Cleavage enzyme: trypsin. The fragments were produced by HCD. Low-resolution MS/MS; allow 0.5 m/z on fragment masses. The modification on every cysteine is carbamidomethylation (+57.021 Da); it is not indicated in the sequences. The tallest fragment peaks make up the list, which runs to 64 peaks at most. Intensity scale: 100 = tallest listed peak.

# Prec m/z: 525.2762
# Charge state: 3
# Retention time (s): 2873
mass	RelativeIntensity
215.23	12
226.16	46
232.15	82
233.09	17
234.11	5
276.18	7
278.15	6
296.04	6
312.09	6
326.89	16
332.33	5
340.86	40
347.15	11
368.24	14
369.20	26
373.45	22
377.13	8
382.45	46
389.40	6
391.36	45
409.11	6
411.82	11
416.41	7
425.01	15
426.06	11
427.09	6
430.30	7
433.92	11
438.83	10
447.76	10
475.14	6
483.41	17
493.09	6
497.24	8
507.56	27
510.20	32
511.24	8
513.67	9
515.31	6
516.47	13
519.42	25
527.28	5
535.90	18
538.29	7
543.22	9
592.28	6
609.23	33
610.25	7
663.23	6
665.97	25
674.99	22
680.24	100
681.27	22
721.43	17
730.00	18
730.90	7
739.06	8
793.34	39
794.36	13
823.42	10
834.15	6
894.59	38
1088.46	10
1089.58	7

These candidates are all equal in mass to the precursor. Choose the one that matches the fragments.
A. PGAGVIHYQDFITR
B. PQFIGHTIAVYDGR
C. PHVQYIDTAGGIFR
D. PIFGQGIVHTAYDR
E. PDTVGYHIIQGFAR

B. Looking at matched b and y ions, we get 8 for A, 18 for B, 5 for C, 5 for D and 2 for E.

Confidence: near certain, 99%
Annotation:
  226.16 b2
  232.15 y2
  340.86 b6^2+ or y6^2+
  347.15 y3
  382.45 b7-18^2+
  391.36 b7^2+
  438.83 b8-18^2+ or y8-18^2+
  447.76 y8^2+ or b8^2+
  483.41 b9^2+
  510.20 y4
  511.24 y4 M+1
  515.31 a5
  516.47 y9^2+
  519.42 p-18^3+
  535.90 y10-18^2+
  543.22 b5
  609.23 y5
  610.25 y5 M+1
  665.97 y12-18^2+
  674.99 y12^2+
  680.24 y6
  681.27 y6 M+1
  730.00 y13-18^2+
  739.06 y13^2+
  793.34 y7
  794.36 y7 M+1
  894.59 y8 or b8
  1088.46 y10
  1089.58 y10 M+1